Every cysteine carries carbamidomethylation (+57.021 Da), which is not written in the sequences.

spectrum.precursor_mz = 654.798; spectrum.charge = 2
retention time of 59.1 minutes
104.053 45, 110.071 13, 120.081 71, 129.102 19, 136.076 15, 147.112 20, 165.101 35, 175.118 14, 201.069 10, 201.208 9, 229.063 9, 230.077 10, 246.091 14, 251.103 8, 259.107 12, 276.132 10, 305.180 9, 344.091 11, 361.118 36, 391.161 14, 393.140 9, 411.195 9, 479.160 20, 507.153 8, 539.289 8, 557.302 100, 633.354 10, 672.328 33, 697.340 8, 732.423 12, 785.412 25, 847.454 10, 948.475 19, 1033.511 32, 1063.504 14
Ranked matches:
#1 MNDYLDPQNAK 99%
Chemical formula: C55H85N15O20S | Calculated monoisotopic mass: 1307.5816 Da | Bonds covered: 6 of 10 | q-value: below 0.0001 | Protein: Spore coat protein F (BATR1942_01970, A0ABM5LU33) | Location: 1-11 | Organism: Bacillus atrophaeus | Observed mass: 1307.581 Da
Interpreted peaks:
147.112: y1+
557.302: y5+
672.328: y6+
785.412: y7+
948.475: y8+
1063.504: y9+
246.091: b2+
361.118: b3+
129.102: y1-H2O+
229.063: b2-NH3+
344.091: b3-NH3+
507.153: b4-NH3+
230.077: int(ND)
393.140: int(NDY)
411.195: int(PQNA)
104.053: immonium M
136.076: immonium Y
Further peaks fit a co-eluting peptide: FQDADVAASVSAK/2 at m/z 654.83, with b2+ 276.132, y3+ 305.180, b3+ 391.161, y7+ 633.354, y8+ 732.423, y9+ 847.454, y11+ 1033.511

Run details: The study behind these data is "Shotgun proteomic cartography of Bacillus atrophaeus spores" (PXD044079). The biological source of the sample is Bacillus atrophaeus ATCC 9372. Recorded for this sample: strain: ATCC 9372; material: spores; extract: SDS-PAGE single band, trypsin digest. Protease: trypsin. Instrument = Q Exactive HF.